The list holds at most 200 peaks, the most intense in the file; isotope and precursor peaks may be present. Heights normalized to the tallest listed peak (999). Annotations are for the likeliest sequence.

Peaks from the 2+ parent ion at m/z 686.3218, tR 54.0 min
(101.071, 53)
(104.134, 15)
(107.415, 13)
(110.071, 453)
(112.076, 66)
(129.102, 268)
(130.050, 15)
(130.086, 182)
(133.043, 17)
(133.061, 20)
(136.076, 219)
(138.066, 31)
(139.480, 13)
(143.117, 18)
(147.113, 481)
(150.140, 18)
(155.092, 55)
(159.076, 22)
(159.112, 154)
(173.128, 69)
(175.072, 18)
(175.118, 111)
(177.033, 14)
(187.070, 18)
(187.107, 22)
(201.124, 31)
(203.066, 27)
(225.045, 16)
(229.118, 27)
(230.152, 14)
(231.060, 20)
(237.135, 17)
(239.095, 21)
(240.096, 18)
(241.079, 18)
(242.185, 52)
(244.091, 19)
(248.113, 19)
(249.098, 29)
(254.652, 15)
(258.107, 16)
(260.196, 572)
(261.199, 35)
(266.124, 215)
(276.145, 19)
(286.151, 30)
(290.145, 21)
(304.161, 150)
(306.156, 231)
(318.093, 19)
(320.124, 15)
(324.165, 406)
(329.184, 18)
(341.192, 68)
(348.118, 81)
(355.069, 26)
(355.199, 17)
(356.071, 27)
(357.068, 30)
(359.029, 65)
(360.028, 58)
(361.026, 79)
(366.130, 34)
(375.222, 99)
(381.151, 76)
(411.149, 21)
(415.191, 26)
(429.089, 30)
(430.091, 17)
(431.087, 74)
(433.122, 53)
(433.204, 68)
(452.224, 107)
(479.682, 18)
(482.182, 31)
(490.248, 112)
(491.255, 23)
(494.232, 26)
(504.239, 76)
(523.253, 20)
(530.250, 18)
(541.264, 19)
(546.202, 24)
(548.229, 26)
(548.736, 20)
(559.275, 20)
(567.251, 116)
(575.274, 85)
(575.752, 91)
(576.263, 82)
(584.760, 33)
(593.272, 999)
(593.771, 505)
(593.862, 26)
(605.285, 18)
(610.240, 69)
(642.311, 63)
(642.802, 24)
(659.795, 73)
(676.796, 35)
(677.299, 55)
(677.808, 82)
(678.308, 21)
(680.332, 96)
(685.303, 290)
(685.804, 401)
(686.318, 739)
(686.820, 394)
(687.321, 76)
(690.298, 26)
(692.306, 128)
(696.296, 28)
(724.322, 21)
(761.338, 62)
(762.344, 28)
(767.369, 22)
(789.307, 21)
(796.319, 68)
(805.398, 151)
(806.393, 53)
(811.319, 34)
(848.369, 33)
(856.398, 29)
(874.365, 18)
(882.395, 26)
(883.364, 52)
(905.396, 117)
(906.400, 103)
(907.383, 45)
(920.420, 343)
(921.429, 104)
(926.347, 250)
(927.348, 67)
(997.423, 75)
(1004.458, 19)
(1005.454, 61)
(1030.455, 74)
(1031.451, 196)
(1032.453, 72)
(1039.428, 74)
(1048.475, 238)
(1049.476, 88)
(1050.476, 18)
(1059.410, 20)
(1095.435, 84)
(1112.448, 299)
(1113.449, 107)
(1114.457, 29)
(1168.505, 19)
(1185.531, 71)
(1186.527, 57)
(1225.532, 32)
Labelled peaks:
mz,ion
593.272,y10(2+)
686.318,precursor(2+)
260.196,y2
593.771,y10(2+) 13C
147.113,y1
110.071,H immonium
324.165,b3
686.820,precursor(2+) 13C
920.420,y8
1112.448,b10
129.102,y1-H2O
1048.475,y9
306.156,b3-H2O
266.124,int(HQ)
1031.451,y9-NH3
130.086,y1-NH3
159.112,a2
805.398,y7
692.306,y6
567.251,b5
490.248,y4
452.224,b4
1113.449,b10 13C
921.429,y8 13C
375.222,y3
680.332,b6
1049.476,y9 13C
677.808,precursor-NH3(2+)
687.321,precursor(2+) 13C2
381.151,int(HQD)
997.423,b9
1030.455,y9-H2O
1032.453,y9-NH3 13C
1185.531,y10
173.128,int(LS-CO)
1186.527,y10 13C
433.122,int(SDDD)
101.071,Q immonium
242.185,y2-H2O
261.199,y2 13C
584.760,y10-NH3(2+)
1225.532,b11
201.124,int(LS)
1114.457,b10 13C2
203.066,int(SD)
229.118,int(DL)
882.395,b8
494.232,int(HQDL)
642.802,y11(2+)
491.255,y4 13C
767.369,b7
187.107,b2
678.308,precursor-NH3(2+) 13C
231.060,int(DD)
244.091,int(QD)
1168.505,y10-NH3
318.093,int(SDD)
605.285,y5
1050.476,y9 13C2
175.072,int(SD-CO)
237.135,int(VH)
ID: SVHQDLSDDDIK
Certainty: high, 99%
Modifications: none; Chemical formula: C56H90N16O24; Calculated monoisotopic mass: 1370.6314 Da; Intensity explained: 66%; Cleavages seen: 11 of 11; From protein: Poly(U)-binding-splicing factor PUF60 (PUF60, Q9UHX1); Order not shown by the fragments: none

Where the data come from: The biological material was derived from Homo sapiens. Experimental condition: material: colorectal tissue, microdissected cells (FFPE); clinical group: adenoma. Acquired with HCD fragmentation.